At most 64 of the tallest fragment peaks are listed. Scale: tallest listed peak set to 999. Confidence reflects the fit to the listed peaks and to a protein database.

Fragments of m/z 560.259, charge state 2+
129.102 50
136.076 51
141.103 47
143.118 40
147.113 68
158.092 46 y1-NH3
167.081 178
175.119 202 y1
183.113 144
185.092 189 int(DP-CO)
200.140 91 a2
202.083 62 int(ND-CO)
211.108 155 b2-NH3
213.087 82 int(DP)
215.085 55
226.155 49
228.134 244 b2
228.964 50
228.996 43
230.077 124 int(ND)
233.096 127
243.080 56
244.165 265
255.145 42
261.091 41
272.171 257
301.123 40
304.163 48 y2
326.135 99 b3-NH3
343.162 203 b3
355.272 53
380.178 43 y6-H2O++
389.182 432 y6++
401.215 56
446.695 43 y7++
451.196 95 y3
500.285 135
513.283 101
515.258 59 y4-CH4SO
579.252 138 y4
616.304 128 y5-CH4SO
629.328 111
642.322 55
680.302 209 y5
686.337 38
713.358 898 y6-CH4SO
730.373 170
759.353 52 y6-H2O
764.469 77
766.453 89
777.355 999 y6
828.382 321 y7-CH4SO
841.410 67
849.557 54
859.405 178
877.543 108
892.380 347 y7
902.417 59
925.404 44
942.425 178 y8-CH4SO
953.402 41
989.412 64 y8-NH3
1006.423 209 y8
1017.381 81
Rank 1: INDPTQM(+15.99)ER
Match confidence: 99%
PTMs: oxidation on M7; Chemical formula: C44H74N14O18S; Intensity explained: 65%; Cleavages seen: 8 of 8; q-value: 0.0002

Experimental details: The sample: organism: Metallosphaera javensis; material: whole cells; treatment: none (host monoculture). Digestion of the proteins employed trypsin. Acquired on Orbitrap Exploris 480 with HCD.